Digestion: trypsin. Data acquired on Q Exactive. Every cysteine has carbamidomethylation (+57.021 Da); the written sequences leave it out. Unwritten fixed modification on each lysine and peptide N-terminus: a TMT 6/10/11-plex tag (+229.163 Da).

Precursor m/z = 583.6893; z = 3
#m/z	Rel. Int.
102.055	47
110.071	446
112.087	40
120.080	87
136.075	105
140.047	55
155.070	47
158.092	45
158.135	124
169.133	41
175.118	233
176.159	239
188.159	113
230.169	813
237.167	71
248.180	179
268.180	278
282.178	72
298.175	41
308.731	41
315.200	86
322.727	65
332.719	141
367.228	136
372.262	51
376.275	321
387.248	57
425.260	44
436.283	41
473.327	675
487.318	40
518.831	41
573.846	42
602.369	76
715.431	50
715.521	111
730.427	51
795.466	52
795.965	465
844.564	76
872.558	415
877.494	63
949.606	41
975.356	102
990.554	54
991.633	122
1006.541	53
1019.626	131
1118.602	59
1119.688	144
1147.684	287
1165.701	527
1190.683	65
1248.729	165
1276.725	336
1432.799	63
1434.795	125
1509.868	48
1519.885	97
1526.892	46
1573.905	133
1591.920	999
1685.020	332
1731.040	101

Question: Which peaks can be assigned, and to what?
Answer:
- imm E, 102.055
- imm F, 120.080
- cleaved tag, 230.169
- y2^2, 237.167
- b2^2, 322.727
- b3^2, 372.262
- y1, 376.275
- y2, 473.327
- y3, 602.369
- a3, 715.521
- y4, 730.427
- a4, 844.564
- b4, 872.558
- y5, 877.494
- a5, 991.633
- y6, 1006.541
- b5, 1019.626
- a6, 1119.688
- b6, 1147.684
- a7, 1248.729
- b7, 1276.725

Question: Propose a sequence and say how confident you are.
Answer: {"GKVEFQEPK": "secure"}

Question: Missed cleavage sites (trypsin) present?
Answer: Count: 1. Location: after K2.

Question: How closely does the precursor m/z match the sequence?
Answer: The expected m/z is 583.6886, making the error +1.1 ppm.

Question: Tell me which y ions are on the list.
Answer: y1, y2, y3, y4, y5 and y6.

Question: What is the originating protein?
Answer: DED domain-containing protein (NEMVEDRAFT_v1g214094, A7SLF8), residues 935 to 943.